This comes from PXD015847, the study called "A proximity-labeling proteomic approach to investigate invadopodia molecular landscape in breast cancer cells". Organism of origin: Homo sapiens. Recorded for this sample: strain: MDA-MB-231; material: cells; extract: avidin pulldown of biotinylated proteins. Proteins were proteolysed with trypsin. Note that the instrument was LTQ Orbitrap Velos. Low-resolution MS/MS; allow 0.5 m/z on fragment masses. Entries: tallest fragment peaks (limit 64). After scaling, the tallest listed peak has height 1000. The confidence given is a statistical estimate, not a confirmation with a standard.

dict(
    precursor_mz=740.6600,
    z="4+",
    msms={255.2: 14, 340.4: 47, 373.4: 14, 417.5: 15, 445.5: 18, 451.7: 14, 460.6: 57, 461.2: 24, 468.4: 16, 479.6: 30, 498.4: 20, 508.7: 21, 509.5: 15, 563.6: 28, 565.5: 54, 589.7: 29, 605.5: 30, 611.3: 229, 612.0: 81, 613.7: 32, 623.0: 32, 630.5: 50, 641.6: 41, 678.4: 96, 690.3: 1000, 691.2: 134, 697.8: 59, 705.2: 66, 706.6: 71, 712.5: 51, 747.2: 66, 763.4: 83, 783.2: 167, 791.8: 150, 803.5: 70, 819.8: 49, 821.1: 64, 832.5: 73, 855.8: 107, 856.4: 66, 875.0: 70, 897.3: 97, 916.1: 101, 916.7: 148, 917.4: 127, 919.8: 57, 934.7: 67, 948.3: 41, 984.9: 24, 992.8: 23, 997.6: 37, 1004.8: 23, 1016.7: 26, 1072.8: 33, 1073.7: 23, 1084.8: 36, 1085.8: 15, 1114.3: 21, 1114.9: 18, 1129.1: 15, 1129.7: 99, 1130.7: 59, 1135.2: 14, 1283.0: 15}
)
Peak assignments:
934.7,y8
641.6,y11^2
690.3,y12^2
916.1,y16^2
611.3,y16^3
1114.3,y20^2
1129.7,b11
678.4,b13^2
791.8,b15^2
763.4,y6-17
1130.7,b11 isotope
ID: GPALAEH[Carbamidomethyl]PGELPELLPPIHPGLLHLER 0.15 / GPALAE[Carbamidomethyl]HPGELPELLPPIHPGLLHLER 0.10 / GPALAEHPGE[Carbamidomethyl]LPELLPPIHPGLLHLER 0.05
The fragments leave the site open.